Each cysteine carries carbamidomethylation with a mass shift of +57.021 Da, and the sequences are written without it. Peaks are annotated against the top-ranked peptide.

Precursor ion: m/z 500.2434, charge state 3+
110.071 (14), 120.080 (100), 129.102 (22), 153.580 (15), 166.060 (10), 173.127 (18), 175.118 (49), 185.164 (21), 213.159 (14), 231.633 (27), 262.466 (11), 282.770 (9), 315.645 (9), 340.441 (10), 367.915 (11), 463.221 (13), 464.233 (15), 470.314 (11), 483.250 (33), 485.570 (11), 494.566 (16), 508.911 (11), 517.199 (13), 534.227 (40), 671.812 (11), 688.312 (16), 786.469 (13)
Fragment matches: imm F at 120.080, y1 at 175.118, y3^2 at 231.633, y7^2 at 483.250, precursor-17^3 at 494.566, b4-17 at 517.199, b4 at 534.227, y10^2 at 671.812, y5-17 at 688.312
Best match: RFDDFLNEMRR
ID confidence: 90%
PTMs: none
Formula: C64H99N21O19S
Precursor error: -4.2 ppm
Cleavages seen: 4 of 10
Measured neutral mass: 1497.708 Da
Order taken from the database: F2-D4, F5-E8, M9-R10

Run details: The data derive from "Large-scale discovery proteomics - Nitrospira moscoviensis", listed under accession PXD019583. The sample derives from Nitrospira moscoviensis. Deep discovery proteomics of the nitrite-oxidizing bacterium Nitrospira moscoviensis grown on nitrite in a membrane bioreactor, to confirm expression of a genome-scale metabolic model. A soluble/whole-cell protein digest was split into 8 high pH reversed-phase fractions, and a membrane protein fraction was digested with five protease schemes; each was injected in duplicate. The sample: run type: fraction series; strain: M-1; genome: NZ_CP011801.1; material: cells; medium: NOB mineral salts medium with nitrite; setting: membrane bioreactor, steady state; extract: soluble protein fraction, high pH reversed-phase fractionated; fraction: high pH fraction 7. The proteins underwent trypsin digestion. The measurements were made on Q Exactive.